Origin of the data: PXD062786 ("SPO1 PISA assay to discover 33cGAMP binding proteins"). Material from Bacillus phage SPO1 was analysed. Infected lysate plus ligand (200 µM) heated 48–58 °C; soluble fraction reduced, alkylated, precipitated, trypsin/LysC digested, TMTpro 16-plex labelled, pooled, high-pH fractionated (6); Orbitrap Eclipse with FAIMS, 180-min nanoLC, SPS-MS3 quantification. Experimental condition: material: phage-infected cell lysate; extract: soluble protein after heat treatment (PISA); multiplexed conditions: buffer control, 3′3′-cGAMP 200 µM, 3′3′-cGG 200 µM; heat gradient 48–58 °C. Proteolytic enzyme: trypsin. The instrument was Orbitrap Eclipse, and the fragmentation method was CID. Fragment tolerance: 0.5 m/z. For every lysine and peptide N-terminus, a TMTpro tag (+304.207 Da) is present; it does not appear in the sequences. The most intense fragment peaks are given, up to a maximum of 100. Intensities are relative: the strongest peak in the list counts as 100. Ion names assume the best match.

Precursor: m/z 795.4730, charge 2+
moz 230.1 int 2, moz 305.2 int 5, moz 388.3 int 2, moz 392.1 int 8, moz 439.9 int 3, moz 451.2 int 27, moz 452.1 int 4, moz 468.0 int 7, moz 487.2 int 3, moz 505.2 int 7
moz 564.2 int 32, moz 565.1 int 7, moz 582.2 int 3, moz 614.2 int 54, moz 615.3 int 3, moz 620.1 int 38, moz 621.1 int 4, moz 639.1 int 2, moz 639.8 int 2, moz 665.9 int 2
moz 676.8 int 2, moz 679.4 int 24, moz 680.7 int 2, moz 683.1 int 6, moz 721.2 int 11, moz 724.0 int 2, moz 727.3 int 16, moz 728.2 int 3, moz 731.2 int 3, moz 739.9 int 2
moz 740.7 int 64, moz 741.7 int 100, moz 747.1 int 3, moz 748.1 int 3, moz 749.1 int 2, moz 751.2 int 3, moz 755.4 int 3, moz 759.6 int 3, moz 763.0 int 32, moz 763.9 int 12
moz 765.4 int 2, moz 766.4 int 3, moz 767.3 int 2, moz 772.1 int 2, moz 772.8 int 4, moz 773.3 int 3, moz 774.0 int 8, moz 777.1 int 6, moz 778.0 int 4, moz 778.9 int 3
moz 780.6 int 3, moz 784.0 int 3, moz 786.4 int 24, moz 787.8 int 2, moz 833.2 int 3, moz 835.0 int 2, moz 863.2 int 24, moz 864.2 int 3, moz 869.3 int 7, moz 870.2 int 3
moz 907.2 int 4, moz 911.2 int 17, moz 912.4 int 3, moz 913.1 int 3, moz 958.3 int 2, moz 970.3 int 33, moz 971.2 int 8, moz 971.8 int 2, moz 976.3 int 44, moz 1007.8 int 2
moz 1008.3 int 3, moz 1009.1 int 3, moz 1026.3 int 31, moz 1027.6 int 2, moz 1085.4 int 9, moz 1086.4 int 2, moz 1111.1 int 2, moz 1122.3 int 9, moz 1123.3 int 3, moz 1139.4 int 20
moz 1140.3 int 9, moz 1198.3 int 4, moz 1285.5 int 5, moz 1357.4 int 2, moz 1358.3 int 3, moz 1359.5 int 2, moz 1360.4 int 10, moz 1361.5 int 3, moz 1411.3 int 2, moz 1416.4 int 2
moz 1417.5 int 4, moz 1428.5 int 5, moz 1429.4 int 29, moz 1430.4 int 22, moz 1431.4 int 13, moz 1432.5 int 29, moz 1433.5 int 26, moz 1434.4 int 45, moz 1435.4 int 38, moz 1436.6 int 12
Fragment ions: {"y1 +K": 451.2, "y2 +Y": 614.2, "y3 +I": 727.3, "y5 +AA": 869.3, "y6 +T": 970.3, "y7 +D": 1085.4, "b1 +S": 392.1, "b2 +I": 505.2, "b3 +D": 620.1, "b4 +T": 721.2, "b6 +AA": 863.2, "b7 +I": 976.3, "b8 +Y": 1139.4, "b2-H2O": 487.2, "parent-H2O^2": 786.4, "y1 M+1": 452.1, "y2 M+1": 615.3, "b3 M+1": 621.1, "y3 M+1": 728.2, "b6 M+1": 864.2, "y5 M+1": 870.2, "y6 M+1": 971.2, "y7 M+1": 1086.4, "b8 M+1": 1140.3}
Peptide call: SIDTAAIYK - 99%
Molecular formula: C60[13C]14H122N12[15N]4O21
Calculated monoisotopic mass: 1588.9322 Da
Error: -0.4 ppm
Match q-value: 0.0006
Measured neutral mass: 1588.931 Da
Order taken from the database: none